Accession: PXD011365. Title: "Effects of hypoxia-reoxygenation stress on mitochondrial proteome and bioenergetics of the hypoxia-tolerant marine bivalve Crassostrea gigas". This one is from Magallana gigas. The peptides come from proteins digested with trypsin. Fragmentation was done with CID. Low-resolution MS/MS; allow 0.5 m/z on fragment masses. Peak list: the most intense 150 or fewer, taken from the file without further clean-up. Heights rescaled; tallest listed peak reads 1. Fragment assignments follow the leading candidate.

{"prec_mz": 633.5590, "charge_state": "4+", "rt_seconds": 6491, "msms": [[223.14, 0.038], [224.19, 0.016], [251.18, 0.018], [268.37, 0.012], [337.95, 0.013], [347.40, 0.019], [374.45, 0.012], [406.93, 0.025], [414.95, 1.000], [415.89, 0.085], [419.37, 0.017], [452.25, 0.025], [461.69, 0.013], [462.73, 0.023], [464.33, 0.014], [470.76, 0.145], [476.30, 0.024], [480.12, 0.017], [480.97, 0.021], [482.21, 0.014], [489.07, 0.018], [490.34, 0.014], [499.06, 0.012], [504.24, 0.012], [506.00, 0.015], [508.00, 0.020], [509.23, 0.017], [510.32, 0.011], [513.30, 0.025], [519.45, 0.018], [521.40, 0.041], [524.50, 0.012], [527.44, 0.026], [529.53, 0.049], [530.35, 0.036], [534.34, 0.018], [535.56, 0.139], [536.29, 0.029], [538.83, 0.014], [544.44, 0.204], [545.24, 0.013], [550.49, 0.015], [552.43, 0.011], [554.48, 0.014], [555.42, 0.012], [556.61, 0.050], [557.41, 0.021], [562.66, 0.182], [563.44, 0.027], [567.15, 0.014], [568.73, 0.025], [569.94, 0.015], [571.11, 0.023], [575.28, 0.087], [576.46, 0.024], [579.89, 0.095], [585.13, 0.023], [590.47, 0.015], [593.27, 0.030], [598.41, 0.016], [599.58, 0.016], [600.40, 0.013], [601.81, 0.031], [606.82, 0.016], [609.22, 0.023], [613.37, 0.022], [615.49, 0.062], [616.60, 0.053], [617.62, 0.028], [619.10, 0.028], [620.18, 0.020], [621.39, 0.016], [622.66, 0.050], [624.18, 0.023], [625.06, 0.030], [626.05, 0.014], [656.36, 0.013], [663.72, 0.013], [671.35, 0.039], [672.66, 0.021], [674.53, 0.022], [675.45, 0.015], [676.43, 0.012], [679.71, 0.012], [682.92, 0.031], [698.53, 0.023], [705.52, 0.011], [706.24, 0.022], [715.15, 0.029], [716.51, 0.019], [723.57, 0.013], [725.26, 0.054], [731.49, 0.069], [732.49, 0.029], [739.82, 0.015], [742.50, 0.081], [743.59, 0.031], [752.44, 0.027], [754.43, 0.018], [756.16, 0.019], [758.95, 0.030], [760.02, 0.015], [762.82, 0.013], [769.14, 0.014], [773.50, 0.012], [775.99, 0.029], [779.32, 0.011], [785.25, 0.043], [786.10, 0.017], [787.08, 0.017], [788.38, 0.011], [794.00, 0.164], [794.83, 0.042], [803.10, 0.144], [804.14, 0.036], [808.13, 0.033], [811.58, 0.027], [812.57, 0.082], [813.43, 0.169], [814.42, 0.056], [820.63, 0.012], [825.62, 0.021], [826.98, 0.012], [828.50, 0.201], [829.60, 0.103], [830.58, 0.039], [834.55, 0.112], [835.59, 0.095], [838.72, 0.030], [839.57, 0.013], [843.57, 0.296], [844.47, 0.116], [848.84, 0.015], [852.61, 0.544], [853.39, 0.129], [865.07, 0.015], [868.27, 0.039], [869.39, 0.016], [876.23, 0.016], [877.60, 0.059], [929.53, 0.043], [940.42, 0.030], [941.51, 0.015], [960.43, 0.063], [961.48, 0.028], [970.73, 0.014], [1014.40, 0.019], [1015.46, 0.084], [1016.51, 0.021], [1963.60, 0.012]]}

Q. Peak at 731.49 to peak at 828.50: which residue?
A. Taking the difference yields 97.01, in agreement with proline (P), residue mass 97.05.

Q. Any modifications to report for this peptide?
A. No, nothing to report.

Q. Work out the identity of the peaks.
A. 414.95 [y8++]; 852.61 [b15++]; 843.57 [b15-H2O++]; 828.50 [y8]; 794.00 [b14-H2O++]; 803.10 [b14++]; 829.60 [y8 iso1]; 575.28 [y5]; 731.49 [y7]; 732.49 [y7 iso1]; 752.44 [b13++]; 476.30 [y4]; 576.46 [y5 iso1]; 674.53 [y6]

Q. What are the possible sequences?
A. EQTEGEYSALEHETVPGVVESLK
Certainty: confident, 99%
Not ruled out: -

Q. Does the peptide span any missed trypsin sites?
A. The peptide contains none.

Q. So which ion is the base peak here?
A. m/z 414.95 is labelled y8++, which refers to the last 8 residues (PGVVESLK), charge 2+.

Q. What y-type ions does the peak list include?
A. y4, y5, y6, y7 and y8.

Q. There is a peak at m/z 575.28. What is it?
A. The ion y5 gives the peak at m/z 575.28; it corresponds to the last 5 residues (VESLK), charge 1+.